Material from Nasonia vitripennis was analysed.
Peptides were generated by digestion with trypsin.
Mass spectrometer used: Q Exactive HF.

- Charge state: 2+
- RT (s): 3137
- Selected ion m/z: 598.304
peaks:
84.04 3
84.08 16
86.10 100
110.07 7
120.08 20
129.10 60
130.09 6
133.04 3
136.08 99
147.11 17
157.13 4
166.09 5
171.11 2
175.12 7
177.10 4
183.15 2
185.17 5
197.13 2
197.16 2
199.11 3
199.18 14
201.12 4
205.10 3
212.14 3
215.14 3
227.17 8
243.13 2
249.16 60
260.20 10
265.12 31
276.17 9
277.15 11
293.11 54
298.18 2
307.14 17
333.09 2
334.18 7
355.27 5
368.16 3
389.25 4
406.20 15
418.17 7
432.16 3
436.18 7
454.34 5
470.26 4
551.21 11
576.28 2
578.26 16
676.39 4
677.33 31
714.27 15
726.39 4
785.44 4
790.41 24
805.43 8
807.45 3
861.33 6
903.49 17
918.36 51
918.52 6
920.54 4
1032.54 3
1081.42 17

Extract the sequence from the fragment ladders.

The precursor, m/z 598.304 with charge state 2+, has neutral mass 1194.593 Da.

y fragments, read from the C-terminus, starting with one water and one proton (19.018):
y1 147.11: +128.09 = K
y? 578.26: +431.15 = an unassigned stretch
y? 677.33: +99.07 = V
y? 903.49: +226.16 = maybe L/I + L/I
y? 1032.54: +129.05 = E
MH+ minus the last y ion: 163.06 = Y

b ladder, starting at 1.007 for a proton, read from the N-terminus:
b2 293.11: +292.10 = a gap, perhaps E + Y
b3 406.20: +113.09 = L/I

Between the cleavages of b 406.20 and y 677.33, by the precursor mass: 113.08 = L/I

Result: YELLV[gap 431.15]K, incomplete where a mass is shown. Any L could be I.

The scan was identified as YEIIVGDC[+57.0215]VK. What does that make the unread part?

431.15: GDC[+57.0215]V, 431.147 by calculation
The whole peptide comes to 1194.595 Da, against 1194.593 measured.

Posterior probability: 99%
Assignments:
imm. L/I: 86.10
imm. Y: 136.08
y1-H2O: 129.10
b2: 293.11
a2: 265.12
y6: 677.33
y8: 903.49
y1: 147.11
y5: 578.26
imm. K-NH3: 84.08
b3: 406.20
internal-II-CO: 199.18
internal-II: 227.17
y1-NH3: 130.09
imm. E-H2O: 84.04
internal-VGDC[+57.0215]: 432.16
internal-EI-CO: 215.14
y9: 1032.54
imm. C(cam): 133.04
internal-GDC[+57.0215]: 333.09
internal-EI: 243.13
Probable co-eluting peptide: IYGFYDEC[+57.0215]K [z=2] - b2 277.15, y2 307.14, b3 334.18, y3 436.18, y4 551.21, y5 714.27, y8 1081.42